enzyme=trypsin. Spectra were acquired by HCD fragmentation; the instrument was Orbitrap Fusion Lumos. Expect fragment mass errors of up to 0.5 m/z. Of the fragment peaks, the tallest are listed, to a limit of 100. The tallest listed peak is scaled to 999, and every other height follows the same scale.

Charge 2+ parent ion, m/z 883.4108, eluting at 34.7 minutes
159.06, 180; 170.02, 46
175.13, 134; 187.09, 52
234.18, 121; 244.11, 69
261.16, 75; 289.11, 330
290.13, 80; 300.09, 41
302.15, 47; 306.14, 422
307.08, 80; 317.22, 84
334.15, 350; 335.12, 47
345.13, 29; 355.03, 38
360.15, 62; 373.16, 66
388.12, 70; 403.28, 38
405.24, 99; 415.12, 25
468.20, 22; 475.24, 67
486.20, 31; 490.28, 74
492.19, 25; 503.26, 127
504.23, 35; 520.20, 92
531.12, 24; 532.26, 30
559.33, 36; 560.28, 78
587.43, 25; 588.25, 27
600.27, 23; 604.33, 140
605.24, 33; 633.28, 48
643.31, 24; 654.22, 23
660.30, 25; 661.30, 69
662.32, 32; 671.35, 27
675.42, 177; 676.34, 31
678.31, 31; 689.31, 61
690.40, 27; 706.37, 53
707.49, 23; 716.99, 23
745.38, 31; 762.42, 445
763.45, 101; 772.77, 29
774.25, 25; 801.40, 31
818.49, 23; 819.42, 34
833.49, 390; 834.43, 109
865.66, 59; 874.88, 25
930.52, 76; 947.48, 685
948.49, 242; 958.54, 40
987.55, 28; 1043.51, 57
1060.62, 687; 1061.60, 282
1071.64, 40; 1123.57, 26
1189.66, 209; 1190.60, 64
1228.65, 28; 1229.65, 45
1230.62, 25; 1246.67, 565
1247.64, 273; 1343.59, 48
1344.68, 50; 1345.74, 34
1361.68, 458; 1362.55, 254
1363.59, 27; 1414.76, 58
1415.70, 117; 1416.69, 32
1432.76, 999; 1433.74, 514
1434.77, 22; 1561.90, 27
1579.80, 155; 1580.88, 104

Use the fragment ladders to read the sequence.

The precursor sits at m/z 883.4108 with charge 2+, so the neutral mass is 1764.807 Da.

From the C-terminus, the y series, with water plus one proton (19.018) as its origin:
y1 175.13: +156.11 = R
y3 403.28: +228.15 = tentatively D + L/I, or E + V, or M + P, or N + N, order unknown
y4 490.28: +87.00 = S
y5 604.33: +114.05 = N
y6 675.42: +71.09 = A
y7 762.42: +87.00 = S
y8 833.49: +71.07 = A
y9 947.48: +113.99 = N
y10 1060.62: +113.14 = L/I
y11 1189.66: +129.04 = E
y12 1246.67: +57.01 = G
y13 1361.68: +115.01 = D
y14 1432.76: +71.08 = A
y15 1579.80: +147.04 = F
From the end of the y ladder to the whole peptide (MH+): 186.01 = W

b ions, from the N-terminus, starting at a proton (1.007):
b2 334.15: +333.14 = tentatively F + W, or M(+15.99) + W, order unknown
b3 405.24: +71.09 = A
b4 520.20: +114.96 = D
b? 706.37: +186.17 = tentatively W, or A + D, or E + G, or S + V, order unknown
b? 819.42: +113.05 = L/I

Sequence with mass gaps: WFADGELNASANS<228.15>R. I and L are not distinguished.

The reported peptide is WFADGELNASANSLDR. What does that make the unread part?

228.15 Da is LD, whose residues add up to 228.111.
The peptide's calculated mass is 1764.807 Da.

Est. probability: 0.99
Fragment matches:
| m/z | ion |
|---|---|
| 1432.76 | y14 |
| 1060.62 | y10 |
| 947.48 | y9 |
| 1246.67 | y12 |
| 1433.74 | y14 13C |
| 1361.68 | y13 |
| 762.42 | y7 |
| 306.14 | a2 |
| 833.49 | y8 |
| 334.15 | b2 |
| 1061.60 | y10 13C |
| 1247.64 | y12 13C |
| 1362.55 | y13 13C |
| 948.49 | y9 13C |
| 1189.66 | y11 |
| 675.42 | y6 |
| 1579.80 | y15 |
| 604.33 | y5 |
| 175.13 | y1 |
| 503.26 | b4-NH3 |
| 1415.70 | y14-NH3 |
| 834.43 | y8 13C |
| 1580.88 | y15 13C |
| 763.45 | y7 13C |
| 405.24 | b3 |
| 520.20 | b4 |
| 317.22 | b2-NH3 |
| 930.52 | y9-NH3 |
| 490.28 | y4 |
| 1190.60 | y11 13C |
| 1414.76 | y14-H2O |
| 1043.51 | y10-NH3 |
| 706.37 | b6 |
| 1344.68 | y13-NH3 |
| 1343.59 | y13-H2O |
| 1229.65 | y12-NH3 |
| 403.28 | y3 |
| 559.33 | b5-H2O |
| 504.23 | b4-NH3 13C |
| 819.42 | b7 |
| 605.24 | y5 13C |
| 1416.69 | y14-NH3 13C |
| 801.40 | b7-H2O |
| 678.31 | a6 |
| 745.38 | y7-NH3 |
| 676.34 | y6 13C |
| 1228.65 | y12-H2O |
| 987.55 | b9-NH3 |
| 587.43 | y5-NH3 |
| 1230.62 | y12-NH3 13C |
| 492.19 | a4 |
| 707.49 | b6 13C |
| 716.99 | y14++ |